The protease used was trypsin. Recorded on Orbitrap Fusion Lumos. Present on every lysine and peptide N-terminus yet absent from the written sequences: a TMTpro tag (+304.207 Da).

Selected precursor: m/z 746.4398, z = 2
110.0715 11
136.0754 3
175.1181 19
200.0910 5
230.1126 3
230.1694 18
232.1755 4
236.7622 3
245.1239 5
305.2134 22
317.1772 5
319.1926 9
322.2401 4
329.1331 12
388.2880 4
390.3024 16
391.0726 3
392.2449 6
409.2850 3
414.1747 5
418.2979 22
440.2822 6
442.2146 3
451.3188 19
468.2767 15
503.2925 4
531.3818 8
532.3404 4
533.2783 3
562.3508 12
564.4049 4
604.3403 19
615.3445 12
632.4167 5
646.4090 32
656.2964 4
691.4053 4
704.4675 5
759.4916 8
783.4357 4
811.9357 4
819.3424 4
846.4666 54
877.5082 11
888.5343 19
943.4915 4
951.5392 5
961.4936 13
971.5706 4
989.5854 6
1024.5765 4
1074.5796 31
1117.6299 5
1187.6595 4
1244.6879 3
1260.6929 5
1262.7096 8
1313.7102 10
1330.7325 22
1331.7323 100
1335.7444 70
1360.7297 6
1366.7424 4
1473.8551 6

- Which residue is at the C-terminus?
  Arginine [R].

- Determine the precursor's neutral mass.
  Using (m/z − 1.00728) × 2, the mass is 1490.865 Da.

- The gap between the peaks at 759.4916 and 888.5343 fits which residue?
  Gap of 129.0427 observed, consistent with residue mass 129.0426 for glutamate (E).

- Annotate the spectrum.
  175.1181	y1 +R
503.2925	y4 +QLS
604.3403	y5 +T
846.4666	y7 +LE
961.4936	y8 +D
1074.5796	y9 +L
418.2979	b1 +I
531.3818	b2 +L
646.4090	b3 +D
759.4916	b4 +L
888.5343	b5 +E
989.5854	b6 +T
245.1239	y2-NH3
943.4915	y8-H2O
971.5706	b6-H2O
390.3024	a1
305.2134	cleaved tag

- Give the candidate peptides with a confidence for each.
  ILDLETQLSR
Confidence: 0.99
Not ruled out: none

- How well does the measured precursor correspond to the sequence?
  The calculated m/z equals 746.4387; accordingly, the error equals +1.4 ppm.

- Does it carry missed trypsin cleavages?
  No site was missed.